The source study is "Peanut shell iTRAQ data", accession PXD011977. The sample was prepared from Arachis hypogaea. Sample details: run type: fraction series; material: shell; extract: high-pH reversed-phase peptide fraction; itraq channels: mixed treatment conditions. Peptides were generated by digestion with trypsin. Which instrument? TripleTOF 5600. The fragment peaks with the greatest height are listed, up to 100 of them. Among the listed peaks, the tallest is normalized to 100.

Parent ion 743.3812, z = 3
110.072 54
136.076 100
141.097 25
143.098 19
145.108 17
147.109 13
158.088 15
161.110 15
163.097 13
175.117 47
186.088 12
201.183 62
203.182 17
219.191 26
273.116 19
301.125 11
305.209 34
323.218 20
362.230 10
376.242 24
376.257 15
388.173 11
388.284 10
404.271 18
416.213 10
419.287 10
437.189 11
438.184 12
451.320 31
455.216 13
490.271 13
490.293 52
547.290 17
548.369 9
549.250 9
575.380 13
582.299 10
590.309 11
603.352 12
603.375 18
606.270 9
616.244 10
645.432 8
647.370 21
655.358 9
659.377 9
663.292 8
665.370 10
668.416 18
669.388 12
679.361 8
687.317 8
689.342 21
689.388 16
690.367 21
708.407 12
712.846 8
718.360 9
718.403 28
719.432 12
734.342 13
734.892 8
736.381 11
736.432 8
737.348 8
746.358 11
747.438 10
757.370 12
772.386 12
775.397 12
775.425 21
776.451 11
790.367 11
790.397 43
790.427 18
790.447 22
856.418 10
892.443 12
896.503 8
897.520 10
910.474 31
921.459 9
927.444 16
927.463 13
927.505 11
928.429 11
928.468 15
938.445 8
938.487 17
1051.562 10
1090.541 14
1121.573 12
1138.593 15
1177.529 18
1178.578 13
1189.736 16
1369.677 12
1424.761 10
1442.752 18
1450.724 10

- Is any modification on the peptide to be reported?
  Yes, the following: an iTRAQ 8-plex tag on the N-terminus and deamidation on N4.

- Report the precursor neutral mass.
  Computed: 2227.122 Da. Method: (m/z − 1.00728) × 3.

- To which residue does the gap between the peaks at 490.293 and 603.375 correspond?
  The step is 113.082; leucine or isoleucine (L/I) has residue mass 113.084 and matches it.

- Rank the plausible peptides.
  [+304.2054]-ANLN[+0.9840]GYLSYHTGQSLER
Confidence: 0.99

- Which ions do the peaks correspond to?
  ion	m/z
immonium H	110.072
immonium Y	136.076
y1	175.117
b1	376.257
b2	490.293
a3	575.380
b3	603.375
y12-H2O²⁺	718.360
b4	718.403
y7-H2O	772.386
b5	775.425
y7	790.397
b6-NH3	921.459
y8	927.463
y8 M+1	928.468
b6	938.487
b7	1051.562
y9	1090.541
b8-NH3	1121.573
b8	1138.593

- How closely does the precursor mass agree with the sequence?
  Since the calculated m/z is 743.3798, the error works out to +1.9 ppm.

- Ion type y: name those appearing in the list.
  y1, y7, y8 and y9.

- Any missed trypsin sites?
  Zero.